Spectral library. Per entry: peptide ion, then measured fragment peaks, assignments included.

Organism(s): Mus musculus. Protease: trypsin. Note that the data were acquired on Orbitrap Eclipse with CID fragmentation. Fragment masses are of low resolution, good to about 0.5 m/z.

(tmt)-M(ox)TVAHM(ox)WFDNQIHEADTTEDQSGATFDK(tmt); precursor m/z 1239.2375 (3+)
(1218.5,100)
(1197.2,54) y9
(1212.6,23)
(1318.5,20)
(1671.7,19)
(1221.8,18)
(1168.9,18) y19++
(1191.3,13)
(1286.2,12)
(1639.3,10)
(1095.6,9)
(1082.4,9) y8
(1094.5,9) b16++
(1204.2,9)
(1062.9,9)
(1083.5,8)
(1198.7,8)
(991.1,8)
(1529.6,7) y12 isotope
(1186.1,7)
(1528.5,7) y12
(1065.4,7) y8-NH3
(1208.0,7)
(938.1,7)
(992.0,6)
(1382.5,6)
(1715.6,6)
(1169.9,6)
(1380.6,6) b9
(969.7,5)
(955.6,5)
(376.3,5) y1
(1317.4,5)
(1001.7,5)
(1254.4,5)
(1530.6,5)
(1381.5,5)
(1005.4,5)
(867.4,5) y6
(1206.4,5)
(937.4,4)
(1063.7,4)
(1844.6,4)
(780.6,4)
(868.4,4)
(739.4,4) y4
(1160.2,4)
(1467.1,4)
(1644.5,4)
(905.6,4)
(1716.6,4)
(1714.6,4) y14
(1489.9,4)
(954.5,4) y7
(1175.5,3)
(1066.5,3) y8-NH3 isotope
(1207.1,3)
(1219.7,3)
(1326.5,3) y10
(1208.9,3)
(1427.6,3) y11
(1643.4,3)
(1428.5,3) y11 isotope
(1393.2,3)
(1630.6,3)
(1640.2,3)
(1385.3,3)
(1495.6,3)
(1426.1,3)
(584.5,3)
(970.9,3)
(1981.6,3) y16 isotope
(1037.9,3)
(1064.4,3) y8-H2O
(1002.5,3)
(1607.9,3)
(1737.5,3)
(1736.6,3)
(1316.4,3)
(1199.6,3)
(1662.7,2)
(638.4,2) y3
(1750.0,2)
(1103.2,2)
(1499.7,2)
(1845.5,2)
(1350.2,2)
(1531.6,2)
(648.3,2) b4
(1300.2,2)
(869.4,2)
(904.8,2)
(1393.8,2)
(491.3,2) y2
(1030.5,2)
(804.6,2)
(1980.7,2) y16
(1253.7,2)
(836.7,2)
(1287.1,2)
Assignment confidence: 0.99

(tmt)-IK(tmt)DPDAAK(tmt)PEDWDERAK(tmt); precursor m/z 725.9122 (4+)
(696.4,100) y14+++
(625.8,45) y12+++
(694.4,42)
(1044.0,35) y14++
(366.9,33) y4++
(408.4,31) b3++
(1085.4,30) b13++
(517.6,27) y6++
(935.1,27)
(815.4,25) b3
(816.5,14) b3 isotope
(1086.2,13)
(938.0,12)
(915.4,10)
(514.5,9) b5++
(916.7,7)
(916.1,7)
(1027.5,7)
(717.5,5)
(764.5,5)
(688.2,5) y9++
(1045.1,4)
(302.3,4) y3++
(575.5,3)
(959.5,3)
(1028.7,3)
(817.5,3)
(877.1,3) b10++
(493.2,3)
(711.0,3)
(705.1,3)
(697.8,3)
(1355.4,2)
(447.3,2) y2
(687.1,2)
(965.8,2)
(574.7,2)
(924.3,2)
(1035.3,2)
(690.2,2)
(578.1,2)
(1028.2,2)
(358.1,2)
(708.3,2)
(934.1,2)
(570.4,2)
(230.2,2)
(1053.5,2)
(690.6,2)
(842.6,1)
(658.3,1)
(376.5,1)
(659.3,1)
(343.3,1)
(1356.4,1)
(715.8,1)
(1029.7,1)
(661.6,1)
(449.1,1)
(695.3,1)
(861.6,1)
(1011.4,1)
(909.9,1)
(1294.5,1)
(1354.4,1)
(1054.1,1)
(683.2,1)
(585.2,1)
(732.2,1)
(859.7,1)
(878.0,1)
(891.5,1)
(681.0,1)
(703.9,1)
Assignment confidence: 0.99

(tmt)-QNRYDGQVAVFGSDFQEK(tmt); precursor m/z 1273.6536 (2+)
(906.3,100) b5
(1640.9,91) y13
(1766.9,58) b14
(780.4,46) y4
(1241.6,39)
(1186.3,28)
(889.4,18) b5-NH3
(1039.4,17) y7
(1360.8,17) b10
(1507.9,15) b11
(1356.7,15) y10
(1255.7,14)
(1209.3,13)
(1190.7,10) b8
(907.5,10) b5 isotope
(1243.6,10) b9-H2O
(1187.7,9)
(1332.8,9) a10
(1194.9,9)
(1642.3,8)
(1086.2,8)
(1186.9,7)
(1233.5,6)
(1256.6,6)
(1091.6,6) b7
(1162.7,6) a8
(1196.5,5)
(1623.7,5)
(1479.8,5) a11
(1095.1,5) y17++
(1232.5,5)
(1622.7,5)
(1749.8,5) b14-NH3
(834.4,5)
(895.4,5) y5
(1195.7,5)
(781.4,5) y4 isotope
(1455.7,5)
(1285.6,5) y9
(884.0,4)
(505.3,4) y2
(376.2,4) y1
(982.3,4)
(1261.5,4)
(1755.7,4)
(1240.5,4)
(1748.7,4)
(1251.0,4)
(1564.8,4) b12
(1343.6,4)
(1021.6,4) y7-H2O
(1201.1,3)
(1244.7,3)
(791.3,3)
(808.5,3)
(1098.6,3)
(628.4,3) b3
(1200.4,3)
(633.4,3) y3
(586.3,3)
(1069.5,3)
(1102.4,3)
(1040.5,3) y7 isotope
(1252.3,3)
(1219.7,3)
(1168.4,2)
(1229.5,2)
(1071.8,2)
(905.3,2)
(1225.2,2)
(1490.7,2)
(1063.4,2)
(1768.4,2)
(1249.7,2)
(1651.6,2)
(1913.6,2)
(1074.3,2)
(1156.7,2)
(964.5,2)
(1918.6,2)
(1566.9,2)
(1247.6,2)
(1070.5,2)
(1234.8,2)
(1234.3,2)
(1220.7,2)
(1246.8,2)
(1212.4,2)
(762.5,2)
(1173.5,2)
(1565.9,2)
(1766.0,2)
(1238.1,2)
(1230.4,2)
(1484.6,2)
(963.4,2)
(877.4,2)
(888.3,2)
(1257.4,2)
(1662.6,1)
Assignment confidence: 0.99